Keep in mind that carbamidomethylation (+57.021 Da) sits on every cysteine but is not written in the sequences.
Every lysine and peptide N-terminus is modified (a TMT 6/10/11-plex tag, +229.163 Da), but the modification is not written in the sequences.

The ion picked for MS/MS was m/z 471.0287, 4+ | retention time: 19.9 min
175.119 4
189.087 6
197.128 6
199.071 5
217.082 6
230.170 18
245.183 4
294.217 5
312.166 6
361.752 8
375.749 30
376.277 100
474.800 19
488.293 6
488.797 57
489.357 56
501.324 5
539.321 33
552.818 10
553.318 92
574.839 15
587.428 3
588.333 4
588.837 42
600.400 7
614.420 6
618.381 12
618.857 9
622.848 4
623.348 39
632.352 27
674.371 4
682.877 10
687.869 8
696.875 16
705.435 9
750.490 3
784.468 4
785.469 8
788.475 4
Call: KYPEEASELK, probability 99%
Mods: only the fixed ones; Formula: C77[13C]12H144N15[15N]3O25; Monoisotopic mass: 1880.0864 Da; Backbone bonds with an ion: 8 of 9; Precursor neutral mass: 1880.086 Da; Residues the ladder does not order: P3-E4
Peak identities: 376.277 is y1; 553.318 is b5^2; 488.797 is b4^2; 489.357 is y2; 588.837 is b6^2; 623.348 is b7-18^2; 375.749 is b2^2; 632.352 is b7^2; 230.170 is whole tag; 696.875 is b8^2; 705.435 is y4; 687.869 is b8-18^2; 217.082 is internal-SE; 189.087 is internal-SE-28; 294.217 is b1^2; 199.071 is internal-SE-18; 245.183 is y2^2; 587.428 is b1; 750.490 is b2

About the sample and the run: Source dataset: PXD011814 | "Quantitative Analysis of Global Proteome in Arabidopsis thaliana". Sample source (organism): Arabidopsis thaliana. Experimental condition: material: seedling. The digestion used trypsin. MS2 spectra: HCD, acquired on Q Exactive.